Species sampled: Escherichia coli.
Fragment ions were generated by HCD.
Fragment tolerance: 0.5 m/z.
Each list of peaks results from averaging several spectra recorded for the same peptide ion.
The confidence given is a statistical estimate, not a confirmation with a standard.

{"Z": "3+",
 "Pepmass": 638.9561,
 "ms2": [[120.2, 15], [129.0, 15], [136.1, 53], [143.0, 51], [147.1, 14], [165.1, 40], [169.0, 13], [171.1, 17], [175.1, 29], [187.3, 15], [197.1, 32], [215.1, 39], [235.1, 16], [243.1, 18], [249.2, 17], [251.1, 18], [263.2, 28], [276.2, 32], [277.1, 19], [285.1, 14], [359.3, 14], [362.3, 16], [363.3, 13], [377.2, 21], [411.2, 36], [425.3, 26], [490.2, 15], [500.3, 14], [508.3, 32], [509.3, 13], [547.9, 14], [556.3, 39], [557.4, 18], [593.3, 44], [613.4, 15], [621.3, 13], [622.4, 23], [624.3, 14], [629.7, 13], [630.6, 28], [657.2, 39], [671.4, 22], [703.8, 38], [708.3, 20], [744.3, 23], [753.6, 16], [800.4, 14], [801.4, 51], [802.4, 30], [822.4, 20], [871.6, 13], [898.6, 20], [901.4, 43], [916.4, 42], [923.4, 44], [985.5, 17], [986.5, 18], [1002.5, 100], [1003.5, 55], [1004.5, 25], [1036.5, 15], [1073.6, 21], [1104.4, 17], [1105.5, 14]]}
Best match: GINSYYLTSDGSTMSYR (very high, 99%)
PTMs: none
Calculated monoisotopic mass: 1913.8465 Da
Cleavages seen: 10 of 16
Source protein: NADH-quinone oxidoreductase subunit C/D (nuoC, P33599)
Species: Escherichia coli
Residues whose order the peaks leave open: G1-I2, S4-L7, T8-S9, S15-Y16
Annotation: 136.1: immonium Y, 143.0: a2, 171.1: b2, 175.1: y1, 285.1: b3, 425.3: y3, 500.3: b9++, 556.3: y4, 557.4: y4 M+1, 657.2: y5, 671.4: b13-H2O++, 744.3: y6, 801.4: y7, 802.4: y7 M+1, 916.4: y8, 985.5: y9-H2O, 1104.4: y10, 1105.5: y10 M+1